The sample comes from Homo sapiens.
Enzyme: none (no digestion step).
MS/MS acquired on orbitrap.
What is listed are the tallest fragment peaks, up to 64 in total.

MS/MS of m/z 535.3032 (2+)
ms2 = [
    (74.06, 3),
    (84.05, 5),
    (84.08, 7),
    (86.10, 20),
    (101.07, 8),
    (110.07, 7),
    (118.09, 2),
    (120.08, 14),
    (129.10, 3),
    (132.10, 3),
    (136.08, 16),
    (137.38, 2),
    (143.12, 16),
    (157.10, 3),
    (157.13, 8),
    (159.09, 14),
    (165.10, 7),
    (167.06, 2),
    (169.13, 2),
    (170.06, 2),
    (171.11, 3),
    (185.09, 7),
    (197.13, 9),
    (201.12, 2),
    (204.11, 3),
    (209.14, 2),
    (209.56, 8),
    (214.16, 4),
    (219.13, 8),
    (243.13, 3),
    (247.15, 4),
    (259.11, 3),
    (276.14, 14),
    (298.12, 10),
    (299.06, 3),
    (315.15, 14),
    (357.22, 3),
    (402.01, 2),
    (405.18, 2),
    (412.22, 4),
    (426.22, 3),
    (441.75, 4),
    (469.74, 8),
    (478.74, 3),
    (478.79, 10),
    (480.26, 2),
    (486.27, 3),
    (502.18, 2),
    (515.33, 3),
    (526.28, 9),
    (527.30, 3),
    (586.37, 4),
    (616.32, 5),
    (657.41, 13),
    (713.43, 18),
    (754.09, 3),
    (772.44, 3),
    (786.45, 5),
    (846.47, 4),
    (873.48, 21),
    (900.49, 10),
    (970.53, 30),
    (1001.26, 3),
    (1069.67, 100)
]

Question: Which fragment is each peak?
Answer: 84.05 = immonium E-H2O | 86.10 = immonium L/I | 101.07 = immonium Q | 132.10 = y1 | 169.13 = a2 | 197.13 = b2 | 243.13 = y2-NH3 | 515.33 = y4 | 586.37 = y5 | 657.41 = y6 | 786.45 = y7 | 873.48 = y8 | 970.53 = y9

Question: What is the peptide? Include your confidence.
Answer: VPSEAAVRQL (confident)

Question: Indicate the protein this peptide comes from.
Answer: Stabilin-1 (STAB1, Q9NY15), residues 1025 to 1034.

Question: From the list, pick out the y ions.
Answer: y1, y4, y5, y6, y7, y8 and y9.

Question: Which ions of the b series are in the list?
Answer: b2.

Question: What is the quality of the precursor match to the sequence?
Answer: Error -0.9 ppm vs. calculated m/z 535.3037.